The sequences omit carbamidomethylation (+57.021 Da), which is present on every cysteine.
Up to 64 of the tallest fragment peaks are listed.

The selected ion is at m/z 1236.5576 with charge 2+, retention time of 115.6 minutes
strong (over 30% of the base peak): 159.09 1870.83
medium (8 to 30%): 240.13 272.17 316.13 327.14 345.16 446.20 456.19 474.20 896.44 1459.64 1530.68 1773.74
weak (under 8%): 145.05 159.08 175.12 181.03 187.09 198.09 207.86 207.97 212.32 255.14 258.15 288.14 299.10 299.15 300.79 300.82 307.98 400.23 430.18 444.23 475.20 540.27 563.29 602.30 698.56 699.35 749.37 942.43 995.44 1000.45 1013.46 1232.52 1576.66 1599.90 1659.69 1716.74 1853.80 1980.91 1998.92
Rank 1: GTWEKPGGEAPMGYDFWYQPR
Match probability: 99%
Elemental formula: C115H154N28O32S
Theoretical neutral mass: 2471.1005 Da
Precursor error: +0.1 ppm
Share of listed intensity explained: 86%
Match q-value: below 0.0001
Taxon: Rattus norvegicus
Stretches of unproven order: G1-T2, P11-D15
Ions assigned:
159.08  b2
159.09  Imm-W
175.12  y1
240.13  int(EK-H2O)
255.14  y2-NH3
258.15  int(EK)
272.17  y2
288.14  int(TW)
316.13  int(WE)
327.14  b3-H2O
345.16  b3
400.23  y3
444.23  int(WEK)
446.20  a4
456.19  b4-H2O
474.20  b4
563.29  y4
602.30  b5
699.35  b6
749.37  y5
896.44  y6
942.43  b9
995.44  b10-H2O
1013.46  b10
1459.64  y11
1530.68  y12
1576.66  b15
1659.69  y13
1716.74  y14
1773.74  y15
1853.80  y16-NH3
1870.83  y16
1980.91  y17-H2O
1998.92  y17

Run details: Source species: Rattus norvegicus. Sample conditions: strain: Sprague-Dawley; material: liver; treatment: none (standard diet alone); dose: 0 mg/kg body weight; medium: standard diet; time: 12 weeks. Cleavage enzyme: trypsin. Spectra were recorded on Q Exactive using HCD fragmentation.